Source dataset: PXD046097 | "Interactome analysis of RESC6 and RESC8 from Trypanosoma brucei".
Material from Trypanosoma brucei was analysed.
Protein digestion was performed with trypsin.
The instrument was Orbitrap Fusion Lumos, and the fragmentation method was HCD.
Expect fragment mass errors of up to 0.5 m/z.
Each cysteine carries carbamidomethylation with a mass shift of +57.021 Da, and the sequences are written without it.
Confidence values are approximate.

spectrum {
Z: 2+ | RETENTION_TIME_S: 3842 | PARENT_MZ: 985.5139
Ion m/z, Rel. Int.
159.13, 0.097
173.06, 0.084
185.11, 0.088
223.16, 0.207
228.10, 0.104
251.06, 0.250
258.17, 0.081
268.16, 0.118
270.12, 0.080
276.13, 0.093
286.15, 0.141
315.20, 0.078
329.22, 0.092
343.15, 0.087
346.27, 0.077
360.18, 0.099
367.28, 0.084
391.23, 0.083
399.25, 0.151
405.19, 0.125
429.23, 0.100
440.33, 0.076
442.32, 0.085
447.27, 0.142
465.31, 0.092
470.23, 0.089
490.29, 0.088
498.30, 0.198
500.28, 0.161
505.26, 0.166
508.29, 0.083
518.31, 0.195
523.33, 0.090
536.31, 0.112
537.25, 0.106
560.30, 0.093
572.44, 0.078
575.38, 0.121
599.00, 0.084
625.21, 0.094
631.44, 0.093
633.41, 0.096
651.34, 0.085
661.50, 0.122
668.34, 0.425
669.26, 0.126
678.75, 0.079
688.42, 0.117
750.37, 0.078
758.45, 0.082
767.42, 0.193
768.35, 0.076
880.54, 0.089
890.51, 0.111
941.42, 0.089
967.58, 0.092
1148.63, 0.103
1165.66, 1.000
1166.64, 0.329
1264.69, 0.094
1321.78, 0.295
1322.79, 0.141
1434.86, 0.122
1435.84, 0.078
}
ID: SYLTALGVPSTLVYNDEK
Confidence: near certain
Formula: C89H140N20O30
Theoretical neutral mass: 1969.0044 Da
Mass error: +4.5 ppm
Share of listed intensity explained: 60%
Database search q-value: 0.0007
Residues the ladder does not order: S1-Y2, L3-T4, P9-T11, E17-K18
Matched peaks: y10 (1165.66), y5 (668.34), y10 M+1 (1166.64), y12 (1321.78), b2 (251.06), a2 (223.16), b5-H2O (518.31), y6 (767.42), y4 (505.26), b4-H2O (447.27), y12 M+1 (1322.79), y5 M+1 (669.26), y13 (1434.86), y12++ (661.50), b7-H2O (688.42), b5 (536.31), y10-NH3 (1148.63), y11 (1264.69), b6-H2O (631.44), y2 (276.13), b4 (465.31), y7 (880.54), y5-NH3 (651.34), a5 (508.29), y3 (391.23), y2-H2O (258.17), y6-NH3 (750.37), y13 M+1 (1435.84), b3-H2O (346.27), y6 M+1 (768.35)